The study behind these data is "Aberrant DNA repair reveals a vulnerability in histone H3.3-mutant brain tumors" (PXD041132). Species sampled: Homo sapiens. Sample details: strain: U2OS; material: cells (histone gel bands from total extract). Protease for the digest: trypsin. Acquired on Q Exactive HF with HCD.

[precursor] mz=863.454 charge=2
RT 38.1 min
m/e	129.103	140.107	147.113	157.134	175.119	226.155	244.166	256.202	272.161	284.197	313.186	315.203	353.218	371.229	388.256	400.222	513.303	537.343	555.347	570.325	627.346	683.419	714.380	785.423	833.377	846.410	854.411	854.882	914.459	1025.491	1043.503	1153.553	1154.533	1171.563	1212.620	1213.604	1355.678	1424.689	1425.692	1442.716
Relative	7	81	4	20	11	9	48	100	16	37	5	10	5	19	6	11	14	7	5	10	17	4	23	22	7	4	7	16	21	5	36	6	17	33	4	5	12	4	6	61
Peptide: K[+56.0262]VSK[+56.0262]QEEASGGPTAPK
Posterior probability: 85%
PTMs: propionylation on K1 and propionylation on K4
Theoretical neutral mass: 1724.8945 Da
Cleavages seen: 13 of 15
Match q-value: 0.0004
Protein match: Vasodilator-stimulated phosphoprotein (VASP, P50552)
Observed mass: 1724.893 Da
Matched peaks: 147.113 (y(1)), 244.166 (y(2)), 315.203 (y(3)), 513.303 (y(5)), 570.325 (y(6)), 627.346 (y(7)), 714.380 (y(8)), 785.423 (y(9)), 914.459 (y(10)), 1043.503 (y(11)), 1171.563 (y(12)), 1355.678 (y(13)), 1442.716 (y(14)), 284.197 (b(2)), 371.229 (b(3)), 555.347 (b(4)), 1213.604 (b(11)), 129.103 (y(1)-H2O), 226.155 (y(2)-H2O), 1025.491 (y(11)-H2O), 1153.553 (y(12)-H2O), 1154.533 (y(12)-NH3), 1425.692 (y(14)-NH3), 353.218 (b(3)-H2O), 537.343 (b(4)-H2O), 157.134 (a(1)), 256.202 (a(2)), 272.161 (int. SK[+56.0262]), 313.186 (int. K[+56.0262]Q), 400.222 (int. SK[+56.0262]Q)